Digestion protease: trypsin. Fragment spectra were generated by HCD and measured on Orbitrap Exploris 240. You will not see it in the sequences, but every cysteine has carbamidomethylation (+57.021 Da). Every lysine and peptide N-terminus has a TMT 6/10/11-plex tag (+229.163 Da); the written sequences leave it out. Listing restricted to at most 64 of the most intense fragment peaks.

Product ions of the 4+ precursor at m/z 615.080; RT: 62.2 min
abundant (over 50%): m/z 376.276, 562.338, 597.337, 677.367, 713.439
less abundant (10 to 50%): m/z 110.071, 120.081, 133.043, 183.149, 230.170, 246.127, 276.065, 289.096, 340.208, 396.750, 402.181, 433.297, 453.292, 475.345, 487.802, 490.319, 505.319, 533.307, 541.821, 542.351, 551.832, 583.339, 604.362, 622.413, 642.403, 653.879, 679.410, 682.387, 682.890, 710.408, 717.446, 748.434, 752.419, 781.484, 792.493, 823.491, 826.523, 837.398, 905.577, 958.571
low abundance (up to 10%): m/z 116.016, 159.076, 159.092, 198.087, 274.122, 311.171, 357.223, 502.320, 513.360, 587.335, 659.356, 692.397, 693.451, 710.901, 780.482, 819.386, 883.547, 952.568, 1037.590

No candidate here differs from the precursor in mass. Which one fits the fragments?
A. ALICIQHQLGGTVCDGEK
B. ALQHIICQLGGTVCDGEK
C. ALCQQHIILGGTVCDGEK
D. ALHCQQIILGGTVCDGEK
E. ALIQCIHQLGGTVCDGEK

B
Matches (b and y ions) = 10 for A, 17 for B, 9 for C, 9 for D and 10 for E.

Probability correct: 99%
Ions assigned: imm(H) 110.071; imm(C(cam)) 133.043; int(GT) 159.076; cleaved tag 230.170; int(IC-CO) 246.127; int(IC) 274.122; int(CD) 276.065; int(CQ) 289.096; b4++ 340.208; y1 376.276; b5++ 396.750; int(ICQ) 402.181; b6++ 453.292; y2 505.319; b7++ 533.307; b3 542.351; y3 562.338; b8++ 597.337; b9++ 653.879; y4-H2O 659.356; y4 677.367; b4 679.410; b10++ 682.387; b10++ 13C 682.890; b11++ 710.901; b12-H2O++ 752.419; b5 792.493; y5-H2O 819.386; y5 837.398; b6 905.577